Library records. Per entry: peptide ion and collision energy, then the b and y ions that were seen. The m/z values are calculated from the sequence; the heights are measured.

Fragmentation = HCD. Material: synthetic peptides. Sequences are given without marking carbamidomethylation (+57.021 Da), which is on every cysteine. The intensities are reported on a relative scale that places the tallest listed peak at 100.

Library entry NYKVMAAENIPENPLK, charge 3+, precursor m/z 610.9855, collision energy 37
136.074 21 = imm. Y
147.113 17 = y1
260.197 6 = y2
349.198 18 = y6²⁺
357.250 42 = y3
406.208 5 = b3
471.293 19 = y4
505.277 10 = b4
567.784 2 = b10²⁺
600.335 11 = y5
636.317 6 = b5
697.388 100 = y6
707.354 15 = b6
778.392 15 = b7
810.472 6 = y7
907.434 13 = b8
924.515 3 = y8
1021.477 8 = b9

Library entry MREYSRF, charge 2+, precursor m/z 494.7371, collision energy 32
166.086 46 = y1
288.149 27 = b2
322.187 6 = y2
334.147 4 = b5²⁺
409.219 19 = y3
412.198 100 = b6²⁺
417.191 24 = b3
429.217 17 = y6²⁺
572.283 50 = y4
580.255 30 = b4
667.287 30 = b5
701.325 95 = y5

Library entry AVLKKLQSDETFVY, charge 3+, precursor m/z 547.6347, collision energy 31
171.113 21 = b2
182.081 100 = y1
281.150 12 = y2
284.197 5 = b3
492.298 6 = b9²⁺
540.387 3 = b5
556.819 4 = b10²⁺
607.343 16 = b11²⁺
653.471 3 = b6
680.877 11 = b12²⁺
730.411 1 = b13²⁺
781.529 4 = b7
983.588 2 = b9
1112.631 1 = b10
1213.679 2 = b11

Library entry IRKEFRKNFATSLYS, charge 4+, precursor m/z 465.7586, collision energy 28
106.050 100 = y1
269.113 23 = y2
407.240 5 = b9³⁺
415.753 1 = b6²⁺
430.919 15 = b10³⁺
464.602 8 = b11³⁺
493.612 44 = b12³⁺
531.307 69 = b13³⁺
536.822 2 = b8²⁺
585.662 6 = b14³⁺
610.357 4 = b9²⁺
645.875 16 = b10²⁺
674.398 3 = b5
696.399 12 = b11²⁺
739.915 46 = b12²⁺
796.457 99 = b13²⁺

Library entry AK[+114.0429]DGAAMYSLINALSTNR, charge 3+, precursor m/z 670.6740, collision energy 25
175.119 4 = y1
289.162 5 = y2
314.182 3 = b2
388.206 3 = y7²⁺
390.210 15 = y3
429.209 2 = b3
444.749 5 = y8²⁺
461.708 7 = b8²⁺
477.242 58 = y4
486.231 2 = b4
505.224 12 = b9²⁺
557.268 6 = b5
561.766 6 = b10²⁺
590.326 53 = y5
618.308 5 = b11²⁺
626.338 3 = y11²⁺
628.305 14 = b6
661.363 33 = y6
675.330 5 = b12²⁺
710.848 20 = b13²⁺
759.345 30 = b7
767.390 1 = b14²⁺
775.406 100 = y7
888.490 38 = y8
922.409 10 = b8
1001.574 7 = y9
1009.441 18 = b9
1088.606 9 = y10
1122.525 26 = b10
1235.609 5 = b11

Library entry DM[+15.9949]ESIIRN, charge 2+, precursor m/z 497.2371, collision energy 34
133.061 47 = y1
263.070 72 = b2
289.162 46 = y2
392.112 18 = b3
402.246 51 = y3
431.210 2 = b7²⁺
439.724 5 = y7²⁺
479.144 9 = b4
515.330 37 = y4
602.362 88 = y5
731.405 100 = y6
861.413 2 = b7

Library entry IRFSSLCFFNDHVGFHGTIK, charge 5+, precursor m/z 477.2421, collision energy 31
147.113 21 = y1
260.197 9 = y2
270.192 11 = b2
278.166 6 = y5²⁺
351.700 1 = y6²⁺
361.245 5 = y3
380.211 5 = y7²⁺
408.876 3 = y11³⁺
417.261 4 = b3
418.266 20 = y4
429.745 5 = y8²⁺
457.898 11 = y12³⁺
498.275 19 = y9²⁺
504.293 13 = b4
506.921 5 = y13³⁺
555.325 12 = y5
555.788 10 = y10²⁺
560.265 4 = y14³⁺
560.937 2 = b14³⁺
591.325 100 = b5
612.810 27 = y11²⁺
686.344 46 = y12²⁺
702.393 6 = y6
704.409 37 = b6
759.415 40 = y7
759.878 10 = y13²⁺
840.901 1 = b14²⁺
858.483 16 = y8
864.440 4 = b7
995.542 5 = y9
1110.569 2 = y10

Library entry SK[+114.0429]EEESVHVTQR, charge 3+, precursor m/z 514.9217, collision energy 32
175.119 7 = y1
303.178 3 = y2
320.680 40 = y5²⁺
330.177 8 = b2
370.214 3 = y6²⁺
404.225 36 = y3
413.730 10 = y7²⁺
459.220 5 = b3
478.251 14 = y8²⁺
503.294 49 = y4
520.736 6 = b8²⁺
542.773 28 = y9²⁺
588.262 2 = b4
607.294 100 = y10²⁺
640.353 52 = y5
717.305 2 = b5
728.363 2 = y11²⁺
739.421 9 = y6
804.337 3 = b6
826.453 10 = y7
903.405 5 = b7
955.496 9 = y8
1084.538 2 = y9
1213.581 2 = y10

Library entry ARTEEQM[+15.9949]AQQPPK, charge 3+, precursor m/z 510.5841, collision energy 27
147.113 5 = y1
228.146 4 = b2
244.166 18 = y2
294.143 6 = b5²⁺
299.171 2 = y5²⁺
329.193 2 = b3
334.690 4 = y6²⁺
341.218 100 = y3
358.172 25 = b6²⁺
408.208 12 = y7²⁺
431.690 50 = b7²⁺
458.236 13 = b4
467.208 13 = b8²⁺
469.277 14 = y4
472.237 6 = y8²⁺
531.238 9 = b9²⁺
587.278 38 = b5
595.267 15 = b10²⁺
597.336 34 = y5
643.793 3 = b11²⁺
668.373 71 = y6
715.337 49 = b6
815.408 21 = y7
862.372 12 = b7
933.409 8 = b8
1061.468 4 = b9
1189.527 2 = b10

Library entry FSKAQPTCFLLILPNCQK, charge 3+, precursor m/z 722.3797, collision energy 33
147.113 3 = y1
235.108 2 = b2
275.171 2 = y2
323.652 9 = y5²⁺
363.203 1 = b3
380.195 4 = y6²⁺
435.202 12 = y3
460.718 1 = b8²⁺
534.253 5 = b9²⁺
549.245 6 = y4
562.298 12 = b5
590.795 5 = b10²⁺
646.298 100 = y5
759.382 29 = y6
760.399 14 = b7
872.466 20 = y7
920.429 6 = b8
985.550 14 = y8
1067.498 8 = b9
1098.634 2 = y9
1180.582 7 = b10
1293.666 6 = b11